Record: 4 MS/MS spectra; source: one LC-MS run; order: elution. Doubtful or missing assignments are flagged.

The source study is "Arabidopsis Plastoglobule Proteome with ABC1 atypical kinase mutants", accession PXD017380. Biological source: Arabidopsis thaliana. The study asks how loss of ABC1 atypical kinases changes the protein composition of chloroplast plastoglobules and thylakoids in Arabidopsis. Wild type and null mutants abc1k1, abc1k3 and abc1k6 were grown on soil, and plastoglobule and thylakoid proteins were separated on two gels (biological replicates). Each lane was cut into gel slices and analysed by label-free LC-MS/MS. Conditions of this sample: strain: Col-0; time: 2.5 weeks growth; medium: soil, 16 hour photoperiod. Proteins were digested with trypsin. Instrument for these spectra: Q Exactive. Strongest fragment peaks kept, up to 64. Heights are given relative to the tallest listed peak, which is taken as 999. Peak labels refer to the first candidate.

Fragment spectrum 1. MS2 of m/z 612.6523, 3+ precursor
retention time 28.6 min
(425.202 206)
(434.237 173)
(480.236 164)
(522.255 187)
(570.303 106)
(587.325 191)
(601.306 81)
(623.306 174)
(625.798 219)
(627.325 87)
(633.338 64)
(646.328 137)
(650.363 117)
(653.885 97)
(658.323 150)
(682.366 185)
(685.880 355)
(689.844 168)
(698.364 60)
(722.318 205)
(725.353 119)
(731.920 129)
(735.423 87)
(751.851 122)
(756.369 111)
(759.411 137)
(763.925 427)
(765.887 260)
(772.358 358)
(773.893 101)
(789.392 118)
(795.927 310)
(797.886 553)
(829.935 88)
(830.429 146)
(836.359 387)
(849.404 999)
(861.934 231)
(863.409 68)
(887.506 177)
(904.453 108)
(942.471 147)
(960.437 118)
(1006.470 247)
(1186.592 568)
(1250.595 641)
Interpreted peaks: y6 = 722.318, y7 +N = 836.359, y9 +GI = 1006.470, y11 +PF = 1250.595, y11++ = 625.798, y12++ +K = 689.844, y14++ +TD = 797.886, y15++ +K = 861.934, b8 = 887.506, y6-CH4SO = 658.323, y7-CH4SO = 772.358, y9-CH4SO = 942.471, y11-CH4SO = 1186.592, y14-CH4SO++ = 765.887, y15-CH4SO++ = 829.935, y15-CH4SO++ 13C = 830.429
Candidates, best first:
- IKTDKPFGINGS[Formyl]M[Oxidation]DLR | 85%
Molecular formula: C79H130N22O26S | Share of listed intensity explained: 46%

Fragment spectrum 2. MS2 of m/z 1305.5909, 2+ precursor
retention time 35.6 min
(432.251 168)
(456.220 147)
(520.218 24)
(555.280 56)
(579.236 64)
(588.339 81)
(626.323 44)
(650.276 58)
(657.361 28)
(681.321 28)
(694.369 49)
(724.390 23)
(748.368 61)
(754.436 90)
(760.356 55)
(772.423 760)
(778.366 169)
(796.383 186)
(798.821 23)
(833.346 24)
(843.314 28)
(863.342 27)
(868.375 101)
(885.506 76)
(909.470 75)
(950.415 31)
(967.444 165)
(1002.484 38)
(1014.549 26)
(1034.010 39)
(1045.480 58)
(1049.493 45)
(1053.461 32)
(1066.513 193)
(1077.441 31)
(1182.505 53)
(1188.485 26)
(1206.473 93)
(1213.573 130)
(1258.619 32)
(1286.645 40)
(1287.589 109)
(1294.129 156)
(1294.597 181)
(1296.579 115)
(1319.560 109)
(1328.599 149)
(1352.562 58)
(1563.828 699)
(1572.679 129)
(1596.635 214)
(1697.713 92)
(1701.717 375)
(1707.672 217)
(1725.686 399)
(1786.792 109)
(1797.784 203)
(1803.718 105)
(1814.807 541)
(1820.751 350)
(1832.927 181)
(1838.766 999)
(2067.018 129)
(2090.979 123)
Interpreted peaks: y4 = 432.251, y6 +GV = 588.339, y8 +PS = 772.423, y9 +I = 885.506, y10 +E = 1014.549, y12 +ED = 1258.619, y19 = 2090.979, b5 = 520.218, b8 +PHN = 868.375, b9 +V = 967.444, b10 +V = 1066.513, b11 +F = 1213.573, b12 +D[Cation:Al] = 1352.562, b14 +ED = 1596.635, b14++ = 798.821, b15 +E = 1725.686, b15++ = 863.342, b16 +I = 1838.766, y7-H2O = 657.361, b9-NH3 = 950.415, b10-NH3 = 1049.493, b15-H2O = 1707.672, b16-H2O = 1820.751, precursor-H2O++ = 1296.579, int(PSGVDV) = 555.280, int(PHNVVF) = 694.369
Candidates, best first:
- NNAGYPHNVVFDEDEIPSGVDVAK with an aluminium ion in place of three protons (+23.958 Da); the site is not settled | 40%

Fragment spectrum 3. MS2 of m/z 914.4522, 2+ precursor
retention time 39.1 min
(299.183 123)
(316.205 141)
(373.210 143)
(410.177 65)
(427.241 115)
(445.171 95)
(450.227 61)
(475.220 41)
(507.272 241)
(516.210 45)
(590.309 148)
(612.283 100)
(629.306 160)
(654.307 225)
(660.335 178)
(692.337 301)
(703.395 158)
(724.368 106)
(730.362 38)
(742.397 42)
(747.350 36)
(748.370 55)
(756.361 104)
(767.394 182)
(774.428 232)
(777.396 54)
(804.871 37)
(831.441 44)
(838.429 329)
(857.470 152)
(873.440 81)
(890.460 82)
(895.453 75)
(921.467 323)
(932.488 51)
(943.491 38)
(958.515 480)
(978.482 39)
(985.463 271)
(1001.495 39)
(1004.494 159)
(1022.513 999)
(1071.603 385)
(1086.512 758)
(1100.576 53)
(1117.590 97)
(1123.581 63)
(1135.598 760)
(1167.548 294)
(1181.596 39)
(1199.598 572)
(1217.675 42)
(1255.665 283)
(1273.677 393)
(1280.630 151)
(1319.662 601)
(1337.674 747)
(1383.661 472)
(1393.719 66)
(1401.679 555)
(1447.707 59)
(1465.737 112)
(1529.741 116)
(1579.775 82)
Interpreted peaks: y5 = 507.272, y6 +M[Oxidation] = 654.307, y7 +L = 767.394, y8 +A = 838.429, y12 = 1401.679, y13 +Q = 1529.741, y6-CH4SO = 590.309, y7-CH4SO = 703.395, y8-CH4SO = 774.428, y12-CH4SO = 1337.674, y12-H2O = 1383.661, y12-H2O++ = 692.337, y13-CH4SO = 1465.737, y13-H2O++ = 756.361, y14-CH4SO = 1579.775
Candidates, best first:
- LANQWLTM[Dioxidation]ALM[Oxidation]GGFAR | 30%
- LANQW[Dioxidation]LTMALM[Oxidation]GGFAR | 5%
Localization is not certain.

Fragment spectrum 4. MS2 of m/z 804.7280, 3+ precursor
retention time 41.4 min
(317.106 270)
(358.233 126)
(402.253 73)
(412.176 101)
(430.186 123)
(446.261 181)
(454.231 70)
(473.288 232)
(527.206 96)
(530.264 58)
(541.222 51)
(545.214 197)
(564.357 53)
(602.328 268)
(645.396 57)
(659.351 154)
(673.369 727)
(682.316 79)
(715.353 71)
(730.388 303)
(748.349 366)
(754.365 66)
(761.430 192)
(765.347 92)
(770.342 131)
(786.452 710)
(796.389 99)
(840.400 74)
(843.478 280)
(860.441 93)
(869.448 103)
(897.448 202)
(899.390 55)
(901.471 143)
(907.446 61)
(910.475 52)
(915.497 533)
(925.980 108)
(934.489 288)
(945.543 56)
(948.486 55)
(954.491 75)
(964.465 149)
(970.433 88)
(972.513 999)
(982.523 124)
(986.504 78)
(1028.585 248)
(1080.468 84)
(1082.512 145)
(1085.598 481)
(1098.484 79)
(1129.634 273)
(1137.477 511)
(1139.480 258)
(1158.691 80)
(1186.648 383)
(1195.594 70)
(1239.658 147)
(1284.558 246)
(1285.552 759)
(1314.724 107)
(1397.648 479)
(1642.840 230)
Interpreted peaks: y3 +NLR = 402.253, y4 +A = 473.288, y5 +E = 602.328, y6 +A = 673.369, y7 +I = 786.452, y8 +E[Carbamidomethyl] = 972.513, y9 +L = 1085.598, y10 +T = 1186.648, y11 +Q = 1314.724, y14 +EAQ = 1642.840, y16++ +PQ = 934.489, b3 +NSD = 317.106, b4 +I = 430.186, b5 +D = 545.214, b7 +PQ = 770.342, b8 +E = 899.390, b9 +A = 970.433, b10 +Q = 1098.484, y8-H2O = 954.491, y16-NH3++ = 925.980, b4-H2O = 412.176, b5-H2O = 527.206, b10-H2O = 1080.468, int(IDPQ) = 454.231, int(PQEAQQ) = 682.316
Candidates, best first:
- NSDIDPQEAQQTLE[Carbamidomethyl]IAEANLR | 70%